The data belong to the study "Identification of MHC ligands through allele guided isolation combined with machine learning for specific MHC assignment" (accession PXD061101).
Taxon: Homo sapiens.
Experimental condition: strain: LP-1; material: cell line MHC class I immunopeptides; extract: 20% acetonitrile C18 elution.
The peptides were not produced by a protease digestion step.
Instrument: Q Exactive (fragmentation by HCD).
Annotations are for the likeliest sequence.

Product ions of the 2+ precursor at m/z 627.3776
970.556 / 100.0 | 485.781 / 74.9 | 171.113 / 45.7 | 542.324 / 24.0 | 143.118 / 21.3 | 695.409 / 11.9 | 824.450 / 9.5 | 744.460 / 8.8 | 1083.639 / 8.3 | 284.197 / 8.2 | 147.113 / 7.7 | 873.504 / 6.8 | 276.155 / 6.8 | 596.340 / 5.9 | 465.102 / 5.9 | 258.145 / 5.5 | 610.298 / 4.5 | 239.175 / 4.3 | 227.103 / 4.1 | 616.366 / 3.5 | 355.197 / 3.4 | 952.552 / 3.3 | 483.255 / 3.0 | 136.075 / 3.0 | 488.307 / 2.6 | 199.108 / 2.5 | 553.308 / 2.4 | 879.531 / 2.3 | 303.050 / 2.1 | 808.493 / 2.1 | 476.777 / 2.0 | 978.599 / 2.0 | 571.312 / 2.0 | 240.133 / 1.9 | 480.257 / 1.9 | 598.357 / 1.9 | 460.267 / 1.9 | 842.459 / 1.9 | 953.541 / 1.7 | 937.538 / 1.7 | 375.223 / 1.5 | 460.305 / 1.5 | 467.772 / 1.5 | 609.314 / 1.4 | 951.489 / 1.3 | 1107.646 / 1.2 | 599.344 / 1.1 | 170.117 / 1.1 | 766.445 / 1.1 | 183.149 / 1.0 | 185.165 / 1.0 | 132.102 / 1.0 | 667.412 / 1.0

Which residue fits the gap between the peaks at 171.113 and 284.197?
Measured gap 113.084 versus residue mass 113.084: a match to leucine or isoleucine (L/I).

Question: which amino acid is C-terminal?
Lysine, symbol K.

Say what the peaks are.
a2 = 143.118, y1 = 147.113, b2 = 171.113, int(PE-CO) = 199.108, int(PE) = 227.103, y2-H2O = 258.145, y2 = 276.155, b3 = 284.197, int(PEK) = 355.197, y3 = 375.223, y8-H2O++ = 476.777, int(PEKQ) = 483.255, y8++ = 485.781, y4 = 488.307, y9++ = 542.324, int(PEKQL) = 596.340, y5-H2O = 598.357, y5-NH3 = 599.344, y5 = 616.366, int(PEKQLV) = 695.409, y6 = 744.460, b7 = 766.445, y7 = 873.504, b8 = 879.531, y8-H2O = 952.552, y8 = 970.556, b9 = 978.599, y9 = 1083.639, b10 = 1107.646

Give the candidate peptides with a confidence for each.
AVIPEKQLVEK, probability 99%

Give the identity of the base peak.
m/z 970.556: y8, the last 8 residues (PEKQLVEK), charge 1+.

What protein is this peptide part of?
Zinc finger protein 292 (ZNF292, O60281), residues 2037 to 2047.

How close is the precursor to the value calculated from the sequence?
The calculated m/z equals 627.3768; accordingly, the error equals +1.2 ppm.

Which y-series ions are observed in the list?
y1, y2, y3, y4, y5, y6, y7, y8 and y9.